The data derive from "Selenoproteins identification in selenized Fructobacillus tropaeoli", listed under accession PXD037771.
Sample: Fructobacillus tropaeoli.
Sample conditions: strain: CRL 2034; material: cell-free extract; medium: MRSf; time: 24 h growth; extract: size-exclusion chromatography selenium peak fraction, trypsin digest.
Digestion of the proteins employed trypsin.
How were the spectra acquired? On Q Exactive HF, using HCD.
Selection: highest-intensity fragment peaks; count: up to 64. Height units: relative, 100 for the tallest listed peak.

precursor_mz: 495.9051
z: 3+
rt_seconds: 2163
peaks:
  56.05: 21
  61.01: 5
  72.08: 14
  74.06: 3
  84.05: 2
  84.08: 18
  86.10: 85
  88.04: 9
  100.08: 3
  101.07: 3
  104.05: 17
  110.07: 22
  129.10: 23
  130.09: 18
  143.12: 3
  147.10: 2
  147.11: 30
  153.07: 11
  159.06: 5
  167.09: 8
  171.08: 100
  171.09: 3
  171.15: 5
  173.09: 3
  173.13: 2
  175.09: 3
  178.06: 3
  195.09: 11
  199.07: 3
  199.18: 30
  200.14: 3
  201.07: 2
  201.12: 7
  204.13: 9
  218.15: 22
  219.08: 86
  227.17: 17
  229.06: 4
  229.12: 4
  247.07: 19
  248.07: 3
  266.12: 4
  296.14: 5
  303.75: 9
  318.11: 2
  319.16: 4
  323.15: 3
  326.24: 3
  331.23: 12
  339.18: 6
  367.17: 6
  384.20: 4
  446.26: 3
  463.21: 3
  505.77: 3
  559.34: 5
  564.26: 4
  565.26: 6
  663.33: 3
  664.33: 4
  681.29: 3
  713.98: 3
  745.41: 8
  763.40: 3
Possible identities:
  DMATGHQADLDLAK	0.99
Modified residues: none
Chemical formula: C61H100N18O23S
Precursor error: +0.4 ppm
Matched intensity: 60%
Bonds covered: 9 of 13
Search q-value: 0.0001
Source protein: Histidine--tRNA ligase (hisS, A0ABN9YIN2)
Position in protein: 415-428
Measured neutral mass: 1484.693 Da
Residues the ladder does not order: D1-M2, T4-G5, H6-Q7, A8-D9
Assigned peaks: y_1 +K at 147.11, y_1 2+ at 74.06, y_2 +A at 218.15, y_3 +L at 331.23, y_4 +D at 446.26, y_5 +L at 559.34, y_7 +AD at 745.41, y_9 2+ +HQ at 505.77, b_2 +DM at 247.07, b_3 +A at 318.11, y_1-H2O at 129.10, y_1-NH3 at 130.09, y_2-H2O at 200.14, y_2-NH3 at 201.12, b_2-H2O at 229.06, a_1 at 88.04, a_2 at 219.08, internal GH-CO at 167.09, internal AT at 173.09, internal GH at 195.09, internal DL at 229.12, internal HQ at 266.12, internal TGH at 296.14, internal GHQ at 323.15, internal ATGH at 367.17, imm. Q-NH3 at 84.05, imm. K-NH3 at 84.08, imm. L/I at 86.10, imm. Q at 101.07, imm. M at 104.05, imm. H at 110.07